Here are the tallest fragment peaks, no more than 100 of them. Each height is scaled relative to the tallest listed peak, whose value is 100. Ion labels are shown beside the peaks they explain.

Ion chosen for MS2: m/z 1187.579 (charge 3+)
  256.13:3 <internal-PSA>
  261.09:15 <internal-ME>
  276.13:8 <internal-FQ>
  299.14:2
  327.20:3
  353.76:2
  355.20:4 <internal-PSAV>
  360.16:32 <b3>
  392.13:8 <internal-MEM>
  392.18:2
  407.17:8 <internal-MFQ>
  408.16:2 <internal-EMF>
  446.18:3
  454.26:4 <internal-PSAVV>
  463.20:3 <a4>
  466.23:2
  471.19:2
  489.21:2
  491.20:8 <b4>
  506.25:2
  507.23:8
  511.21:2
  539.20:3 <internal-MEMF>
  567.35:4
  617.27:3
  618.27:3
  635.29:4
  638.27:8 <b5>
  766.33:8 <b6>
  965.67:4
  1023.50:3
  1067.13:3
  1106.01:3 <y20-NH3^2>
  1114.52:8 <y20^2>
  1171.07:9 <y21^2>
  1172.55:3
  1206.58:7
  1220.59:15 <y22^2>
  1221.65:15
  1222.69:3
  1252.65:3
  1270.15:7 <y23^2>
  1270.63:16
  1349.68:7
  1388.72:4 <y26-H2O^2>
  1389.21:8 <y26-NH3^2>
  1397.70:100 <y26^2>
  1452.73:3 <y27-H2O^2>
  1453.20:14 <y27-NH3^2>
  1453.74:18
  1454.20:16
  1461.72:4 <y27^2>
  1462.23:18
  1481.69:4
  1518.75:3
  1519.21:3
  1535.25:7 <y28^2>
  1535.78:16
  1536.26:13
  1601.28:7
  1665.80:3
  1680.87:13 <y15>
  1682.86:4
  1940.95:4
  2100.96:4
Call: VMEMFQPSAVVLQC(cam)GSDSLSGDRLGC(cam)FNLTIK isolated at M+1
Assignment confidence: strong, 90%
Chemical formula: C152H247N41O49S4
Calculated mass: 3558.6979 Da
Cleavages seen: 9 of 31
From protein: Histone deacetylase 1 (HDAC1, Q13547)
Residues: 248-279
Species: Homo sapiens
Observed mass: 3559.715 Da (M+1 peak)

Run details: Sample organism: Homo sapiens. Conditions of this sample: strain: U2OS; treatment: hydroxyurea; time: 24 h; extract: His10-SUMO-2 conjugate purification (denaturing). The proteins had been digested by trypsin. Note that fragmentation was by HCD.